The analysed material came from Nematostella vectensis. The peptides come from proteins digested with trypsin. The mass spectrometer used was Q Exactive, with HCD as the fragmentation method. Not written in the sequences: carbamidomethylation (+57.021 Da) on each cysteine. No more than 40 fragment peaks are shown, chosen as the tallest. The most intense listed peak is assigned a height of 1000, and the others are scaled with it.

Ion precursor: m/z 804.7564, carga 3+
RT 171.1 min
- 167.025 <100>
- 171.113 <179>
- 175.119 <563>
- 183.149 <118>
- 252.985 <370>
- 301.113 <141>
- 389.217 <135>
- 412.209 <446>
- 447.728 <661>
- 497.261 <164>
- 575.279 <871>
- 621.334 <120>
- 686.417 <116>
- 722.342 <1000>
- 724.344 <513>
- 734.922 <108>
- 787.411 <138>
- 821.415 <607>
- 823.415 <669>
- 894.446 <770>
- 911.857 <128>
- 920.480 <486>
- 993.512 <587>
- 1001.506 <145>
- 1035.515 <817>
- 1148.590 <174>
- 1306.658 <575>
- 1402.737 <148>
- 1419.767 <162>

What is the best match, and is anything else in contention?
1. GHMLADVVAVIGTLDVVFGEVDR, 0.99

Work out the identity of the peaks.
171.11 = int(VA), 175.12 = y1, 389.22 = y3, 412.21 = b8^2, 447.73 = b9^2, 497.26 = b10^2, 575.28 = y5, 722.34 = y6, 724.34 = b7, 787.41 = b16-H2O^2, 821.42 = y7, 823.42 = b8, 894.45 = b9, 920.48 = y8, 993.51 = b10, 1035.52 = y9, 1148.59 = y10, 1306.66 = y12, 1402.74 = y13-NH3, 1419.77 = y13

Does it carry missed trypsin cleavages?
Missed cleavages: none.

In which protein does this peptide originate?
Complex I-49kD (NEMVEDRAFT_v1g110807, A7SAD2), residues 390 to 412.